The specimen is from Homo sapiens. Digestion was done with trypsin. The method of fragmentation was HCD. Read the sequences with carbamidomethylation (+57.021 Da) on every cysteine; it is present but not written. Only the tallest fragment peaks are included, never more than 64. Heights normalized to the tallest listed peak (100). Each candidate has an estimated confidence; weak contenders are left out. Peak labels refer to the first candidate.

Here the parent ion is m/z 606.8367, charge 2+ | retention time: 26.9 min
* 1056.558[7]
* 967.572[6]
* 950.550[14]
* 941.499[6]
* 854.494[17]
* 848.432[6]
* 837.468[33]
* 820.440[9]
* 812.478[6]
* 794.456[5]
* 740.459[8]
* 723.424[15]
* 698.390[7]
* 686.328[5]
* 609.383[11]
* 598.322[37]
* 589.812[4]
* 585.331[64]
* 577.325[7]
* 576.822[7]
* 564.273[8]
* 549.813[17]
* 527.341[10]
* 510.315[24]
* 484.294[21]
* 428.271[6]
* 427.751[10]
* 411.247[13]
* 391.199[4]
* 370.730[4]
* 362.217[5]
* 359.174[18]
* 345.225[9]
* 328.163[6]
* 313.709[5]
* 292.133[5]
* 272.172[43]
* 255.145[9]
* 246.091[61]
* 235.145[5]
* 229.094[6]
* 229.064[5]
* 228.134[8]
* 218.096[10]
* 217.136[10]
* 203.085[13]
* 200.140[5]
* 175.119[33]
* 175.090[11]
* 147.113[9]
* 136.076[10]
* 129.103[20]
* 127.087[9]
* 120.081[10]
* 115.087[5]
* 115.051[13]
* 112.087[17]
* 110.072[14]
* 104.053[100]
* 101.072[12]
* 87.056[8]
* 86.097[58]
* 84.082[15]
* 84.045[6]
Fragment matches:
- 86.097: imm. L/I
- 87.056: a1
- 104.053: imm. M
- 112.087: imm. R-NH3
- 115.051: b1
- 175.119: y1
- 200.140: int LN-CO
- 218.096: a2
- 228.134: int LN
- 229.094: int NN
- 246.091: b2
- 255.145: y2-NH3
- 272.172: y2
- 313.709: y5^2
- 328.163: int NNV
- 359.174: b3
- 362.217: y6-NH3^2
- 370.730: y6^2
- 411.247: y3-NH3
- 427.751: y7^2
- 428.271: y3
- 484.294: y8^2
- 510.315: y4-NH3
- 527.341: y4
- 549.813: y9^2
- 598.322: parent-NH3^2
- 609.383: y5-NH3
- 686.328: b6
- 723.424: y6-NH3
- 740.459: y6
- 837.468: y7-NH3
- 854.494: y7
- 941.499: b8
- 950.550: y8-NH3
- 967.572: y8
What it could be: {"[Carbamyl]-AMLNNVVRPR": "near certain"}
Modified residues: carbamylation on the N-terminus | Elemental formula: C50H89N19O14S | Theoretical neutral mass: 1211.6557 Da | Precursor mass error: +2.6 ppm | Matched intensity: 69% | Source protein: Protein HTATIP2 (HTATIP2, Q9BUP3) | Position in protein: 209-218 | Neutral mass: 1211.659 Da